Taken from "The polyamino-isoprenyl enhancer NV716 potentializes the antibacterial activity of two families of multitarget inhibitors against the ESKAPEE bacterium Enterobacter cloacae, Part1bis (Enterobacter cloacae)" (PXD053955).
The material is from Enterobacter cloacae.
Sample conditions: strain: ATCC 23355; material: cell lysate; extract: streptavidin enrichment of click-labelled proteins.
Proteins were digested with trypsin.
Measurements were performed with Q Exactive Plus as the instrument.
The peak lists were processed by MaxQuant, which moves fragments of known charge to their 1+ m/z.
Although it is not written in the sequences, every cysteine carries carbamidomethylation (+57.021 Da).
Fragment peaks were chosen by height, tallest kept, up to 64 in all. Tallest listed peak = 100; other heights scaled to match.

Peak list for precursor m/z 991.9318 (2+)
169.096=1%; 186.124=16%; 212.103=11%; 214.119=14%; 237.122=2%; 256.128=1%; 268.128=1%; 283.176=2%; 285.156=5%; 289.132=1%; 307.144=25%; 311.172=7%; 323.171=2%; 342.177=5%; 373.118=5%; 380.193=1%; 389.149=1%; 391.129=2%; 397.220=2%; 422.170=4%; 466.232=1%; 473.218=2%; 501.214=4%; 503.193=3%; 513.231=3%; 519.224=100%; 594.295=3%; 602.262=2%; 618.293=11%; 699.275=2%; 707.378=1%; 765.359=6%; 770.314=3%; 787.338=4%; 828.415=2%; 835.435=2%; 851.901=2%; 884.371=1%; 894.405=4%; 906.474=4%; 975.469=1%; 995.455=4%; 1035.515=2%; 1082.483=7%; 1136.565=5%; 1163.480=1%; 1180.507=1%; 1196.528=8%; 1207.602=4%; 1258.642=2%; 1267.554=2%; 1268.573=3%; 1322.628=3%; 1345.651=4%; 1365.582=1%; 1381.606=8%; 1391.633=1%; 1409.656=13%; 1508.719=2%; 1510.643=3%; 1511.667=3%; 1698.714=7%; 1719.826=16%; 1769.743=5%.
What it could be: {"NVAGMENANSTEFVPDCK": "99%"}
Mods: only the fixed ones
Molecular formula: C81H127N23O31S2
Calculated monoisotopic mass: 1981.8510 Da
Mass error: -1.0 ppm
Cleavages seen: 15 of 17
Neutral mass: 1981.849 Da
Annotation:
169.096=1% [unknown]; 186.124=16% [a2]; 212.103=11% [unknown]; 214.119=14% [b2]; 237.122=2% [unknown]; 256.128=1% [unknown]; 268.128=1% [b3-NH3]; 283.176=2% [unknown]; 285.156=5% [b3]; 289.132=1% [y2-H2O]; 307.144=25% [y2]; 311.172=7% [unknown]; 323.171=2% [unknown]; 342.177=5% [b4]; 373.118=5% [internal PDC]; 380.193=1% [unknown]; 389.149=1% [internal AGME]; 391.129=2% [unknown]; 397.220=2% [unknown]; 422.170=4% [y3]; 466.232=1% [unknown]; 473.218=2% [b5]; 501.214=4% [y4-H2O]; 503.193=3% [unknown]; 513.231=3% [unknown]; 519.224=100% [y4]; 594.295=3% [unknown]; 602.262=2% [b6]; 618.293=11% [y5]; 699.275=2% [b7-NH3]; 707.378=1% [unknown]; 765.359=6% [y6]; 770.314=3% [b8-NH3]; 787.338=4% [b8]; 828.415=2% [unknown]; 835.435=2% [unknown]; 851.901=2% [unknown]; 884.371=1% [unknown]; 894.405=4% [y7]; 906.474=4% [unknown]; 975.469=1% [unknown]; 995.455=4% [y8]; 1035.515=2% [unknown]; 1082.483=7% [y9]; 1136.565=5% [unknown]; 1163.480=1% [unknown]; 1180.507=1% [unknown]; 1196.528=8% [y10]; 1207.602=4% [unknown]; 1258.642=2% [unknown]; 1267.554=2% [y11]; 1268.573=3% [unknown]; 1322.628=3% [unknown]; 1345.651=4% [unknown]; 1365.582=1% [b13]; 1381.606=8% [y12]; 1391.633=1% [unknown]; 1409.656=13% [unknown]; 1508.719=2% [unknown]; 1510.643=3% [y13]; 1511.667=3% [unknown]; 1698.714=7% [y15]; 1719.826=16% [unknown]; 1769.743=5% [y16].